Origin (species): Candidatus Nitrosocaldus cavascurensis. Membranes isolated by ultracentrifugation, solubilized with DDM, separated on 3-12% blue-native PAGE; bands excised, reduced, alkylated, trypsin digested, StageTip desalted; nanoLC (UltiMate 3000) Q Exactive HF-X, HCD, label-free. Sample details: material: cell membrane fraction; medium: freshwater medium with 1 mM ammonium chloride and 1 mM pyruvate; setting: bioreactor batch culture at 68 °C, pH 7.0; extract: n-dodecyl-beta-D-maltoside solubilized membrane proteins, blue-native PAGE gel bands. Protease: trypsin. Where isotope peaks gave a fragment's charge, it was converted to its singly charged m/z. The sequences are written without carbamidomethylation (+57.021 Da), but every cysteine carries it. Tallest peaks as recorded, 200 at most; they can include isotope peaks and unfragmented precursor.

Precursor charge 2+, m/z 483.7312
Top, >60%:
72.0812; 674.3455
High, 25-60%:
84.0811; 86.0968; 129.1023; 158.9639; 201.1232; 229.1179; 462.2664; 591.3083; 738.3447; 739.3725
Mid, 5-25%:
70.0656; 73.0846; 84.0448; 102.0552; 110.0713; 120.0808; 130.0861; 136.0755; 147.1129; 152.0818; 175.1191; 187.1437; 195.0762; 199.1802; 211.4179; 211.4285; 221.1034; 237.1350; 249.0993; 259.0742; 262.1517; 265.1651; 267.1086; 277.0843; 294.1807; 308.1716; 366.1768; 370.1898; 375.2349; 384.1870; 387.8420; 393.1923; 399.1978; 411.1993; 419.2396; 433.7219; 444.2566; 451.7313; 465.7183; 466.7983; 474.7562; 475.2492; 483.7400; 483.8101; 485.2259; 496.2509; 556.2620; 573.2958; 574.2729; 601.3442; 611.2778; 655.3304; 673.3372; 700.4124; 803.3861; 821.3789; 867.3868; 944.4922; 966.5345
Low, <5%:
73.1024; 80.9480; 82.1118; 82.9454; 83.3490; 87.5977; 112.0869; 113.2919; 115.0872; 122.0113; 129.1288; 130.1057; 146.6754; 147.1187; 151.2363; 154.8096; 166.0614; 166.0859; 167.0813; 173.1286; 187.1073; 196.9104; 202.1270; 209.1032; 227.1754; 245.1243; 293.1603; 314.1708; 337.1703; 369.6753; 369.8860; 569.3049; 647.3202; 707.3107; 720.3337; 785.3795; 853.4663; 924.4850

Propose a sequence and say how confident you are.
1. VEM(+15.99)ESISR - confident

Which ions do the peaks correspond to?
175.1191 is y1; 262.1517 is y2; 375.2349 is y3; 462.2664 is y4; 591.3083 is y5; 738.3447 is y6; 369.6753 is y6²⁺; 867.3868 is y7; 229.1179 is b2; 245.1243 is y2-NH3; 444.2566 is y4-H2O; 573.2958 is y5-H2O; 674.3455 is y6-CH4SO; 720.3337 is y6-H2O; 803.3861 is y7-CH4SO; 201.1232 is a2; 451.7313 is precursor-CH4SO²⁺; 72.0812 is imm V; 84.0448 is imm E-H2O; 86.0968 is imm L/I; 102.0552 is imm E; 112.0869 is imm R-NH3; 73.0846 is imm V 13C; 202.1270 is a2 13C

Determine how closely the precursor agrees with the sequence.
The computed m/z is 483.7317; the error is therefore -1.0 ppm.

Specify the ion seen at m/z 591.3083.
m/z 591.3083 represents y5, namely the last 5 residues (ESISR), charge 1+.